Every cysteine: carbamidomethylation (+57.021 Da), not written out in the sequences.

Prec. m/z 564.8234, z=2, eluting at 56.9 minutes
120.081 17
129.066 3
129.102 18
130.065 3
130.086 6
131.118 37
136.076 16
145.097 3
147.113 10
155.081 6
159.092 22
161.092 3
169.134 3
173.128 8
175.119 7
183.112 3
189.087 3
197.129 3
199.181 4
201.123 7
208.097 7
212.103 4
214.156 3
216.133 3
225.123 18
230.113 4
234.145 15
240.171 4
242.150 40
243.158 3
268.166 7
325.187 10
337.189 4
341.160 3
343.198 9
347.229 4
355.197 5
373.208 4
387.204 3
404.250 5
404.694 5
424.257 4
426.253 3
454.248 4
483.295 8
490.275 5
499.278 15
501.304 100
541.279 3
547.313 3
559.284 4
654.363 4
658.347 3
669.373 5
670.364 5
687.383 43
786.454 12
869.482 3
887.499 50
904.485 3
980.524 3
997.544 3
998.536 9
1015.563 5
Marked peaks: y1-H2O 129.10; y1-NH3 130.09; y1 147.11; internal PG 155.08; imm(W) 159.09; internal TV-CO 173.13; internal TV-H2O 183.11; internal TV 201.12; internal QT-H2O 212.10; a2 214.16; y2-H2O 216.13; b2-NH3 225.12; internal QT 230.11; y2 234.15; b2 242.15; internal PGI 268.17; b3-H2O 325.19; internal WPG 341.16; b3 343.20; y3 347.23; internal PGIS 355.20; internal TVW 387.20; y4 404.25; b4-H2O 424.26; internal WPGI 454.25; y5-H2O 483.30; y9-H2O^2+ 499.28; y5 501.30; y6-H2O 669.37; y6 687.38; y7 786.45; y8-H2O 869.48; y8 887.50; y9-H2O 997.54; y9-NH3 998.54; y9 1015.56
Putative peptide: IQTVWPGISK
Estimated confidence: confident
Modifications: none
Elemental formula: C53H85N13O14
Monoisotopic mass: 1127.6339 Da
Cleavages seen: 9 of 9
Taxon: Dicentrarchus labrax
Measured neutral mass: 1127.632 Da
Order taken from the database: none

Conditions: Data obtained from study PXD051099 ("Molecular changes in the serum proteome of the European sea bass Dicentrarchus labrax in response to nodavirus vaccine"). organism=Dicentrarchus labrax. The sample: material: blood serum. Protease for the digest: trypsin. The mass spectrometer was Orbitrap Exploris 480.